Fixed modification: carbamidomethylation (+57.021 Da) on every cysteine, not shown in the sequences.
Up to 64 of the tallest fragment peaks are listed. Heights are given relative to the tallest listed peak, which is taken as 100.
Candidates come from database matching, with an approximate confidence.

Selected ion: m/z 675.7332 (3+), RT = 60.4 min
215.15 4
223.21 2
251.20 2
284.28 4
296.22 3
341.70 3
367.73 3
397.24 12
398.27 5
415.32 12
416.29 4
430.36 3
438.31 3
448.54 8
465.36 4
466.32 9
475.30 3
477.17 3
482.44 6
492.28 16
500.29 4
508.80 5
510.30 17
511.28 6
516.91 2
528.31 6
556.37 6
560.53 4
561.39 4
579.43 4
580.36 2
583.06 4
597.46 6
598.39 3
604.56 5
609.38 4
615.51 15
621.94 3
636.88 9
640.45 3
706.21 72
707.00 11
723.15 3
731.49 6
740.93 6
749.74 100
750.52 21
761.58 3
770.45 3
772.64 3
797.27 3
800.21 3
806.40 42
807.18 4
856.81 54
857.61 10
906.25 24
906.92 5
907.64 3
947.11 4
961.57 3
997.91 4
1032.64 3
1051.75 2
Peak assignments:
ion	m/z
y6	640.45
y10	1032.64
y10(2+)	516.91
y14(2+)	706.21
y15(2+)	749.74
y16(2+)	806.40
y17(2+)	856.81
y18(2+)	906.25
b2	215.15
b4	415.32
b5	528.31
b6	615.51
b16(2+)	770.45
b3-H2O	296.22
b4-H2O	397.24
b5-H2O	510.30
b4 iso1	416.29
b5-H2O iso1	511.28
Plausible peptides:
#1 LTVTISPPLAHTGPGPVLVR (confident, 98%)
Mods: none | Chemical formula: C93H157N25O25 | Calculated mass: 2024.1782 Da | Precursor mass error: -0.2 ppm | Explained intensity: 62% | Cleavages seen: 8 of 19 | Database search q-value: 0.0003 | Order not fixed by the main ion series: L1-T2, P7-A10, H11-P14, G15-P16, V17-R20

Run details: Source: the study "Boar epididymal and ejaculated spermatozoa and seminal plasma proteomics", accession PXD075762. The sample is from Sus scrofa domesticus. The sample: strain: Pietrain; material: epididymal spermatozoa; health: mature fertile; fraction: gel band 17; extract: SDS extraction, SDS-PAGE in-gel tryptic digest. Digestion: trypsin. For these measurements the instrument was LTQ Orbitrap Velos and fragmentation was done by CID. Fragment m/z values are accurate only to about 0.5.